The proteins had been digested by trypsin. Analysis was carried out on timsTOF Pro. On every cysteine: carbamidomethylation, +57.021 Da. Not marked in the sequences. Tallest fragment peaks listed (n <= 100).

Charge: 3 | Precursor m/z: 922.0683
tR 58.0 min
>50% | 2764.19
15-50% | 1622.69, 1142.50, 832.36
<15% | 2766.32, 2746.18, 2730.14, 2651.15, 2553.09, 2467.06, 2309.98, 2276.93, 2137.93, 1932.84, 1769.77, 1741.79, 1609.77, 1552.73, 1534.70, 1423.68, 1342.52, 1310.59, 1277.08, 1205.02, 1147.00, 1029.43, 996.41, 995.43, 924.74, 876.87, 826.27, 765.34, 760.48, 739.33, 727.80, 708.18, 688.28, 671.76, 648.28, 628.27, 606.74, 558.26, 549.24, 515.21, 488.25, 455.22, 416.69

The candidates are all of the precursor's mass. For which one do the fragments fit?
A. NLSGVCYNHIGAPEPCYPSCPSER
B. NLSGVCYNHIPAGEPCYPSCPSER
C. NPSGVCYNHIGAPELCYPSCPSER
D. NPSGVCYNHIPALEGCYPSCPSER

Candidate D, NPSGVCYNHIPALEGCYPSCPSER. Number of matched b and y ions: 9 for A, 9 for B, 18 for C and 22 for D.

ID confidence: 99%
Fragment assignments:
ion	m/z
y7^2	416.69
b5	455.22
y4	488.25
b9^2	515.21
y10^2	606.74
PALEGC internal	628.27
y5	648.28
y12^2	727.80
y7	832.36
b16-NH3^2	876.87
y8	995.43
b9	1029.43
b10	1142.50
y20^2	1205.02
b12	1310.59
b13	1423.68
b14-H2O	1534.70
b14	1552.73
b15	1609.77
y14	1622.69
b16	1769.77
b17	1932.84
b20	2276.93
y19	2309.98
y22	2553.09
parent	2764.19